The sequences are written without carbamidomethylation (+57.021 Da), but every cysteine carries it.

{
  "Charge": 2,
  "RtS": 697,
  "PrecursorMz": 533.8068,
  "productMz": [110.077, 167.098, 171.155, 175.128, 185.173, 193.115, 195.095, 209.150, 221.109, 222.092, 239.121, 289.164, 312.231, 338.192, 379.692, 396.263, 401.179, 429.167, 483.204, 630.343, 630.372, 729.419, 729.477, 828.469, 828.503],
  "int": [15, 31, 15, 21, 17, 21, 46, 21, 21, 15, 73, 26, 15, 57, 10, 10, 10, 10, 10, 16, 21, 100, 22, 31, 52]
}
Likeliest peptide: THVVLVENR - fairly high
Mods: none
Formula: C46H79N15O14
Calculated monoisotopic mass: 1065.5931 Da
Precursor mass error: +5.6 ppm
Intensity explained: 30%
Cleavages seen: 3 of 8
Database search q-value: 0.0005
Neutral mass: 1065.599 Da
Residues whose order the peaks leave open: T1-H2, V4-E7, N8-R9
Ions assigned: y2 (289.164), y6 (729.419), y7 (828.503), y3-NH3 (401.179), internal VVL (312.231)

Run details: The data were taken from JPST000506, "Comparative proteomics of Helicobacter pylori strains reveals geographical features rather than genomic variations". The sample: organism: Helicobacter pylori. Digestion of the proteins employed trypsin.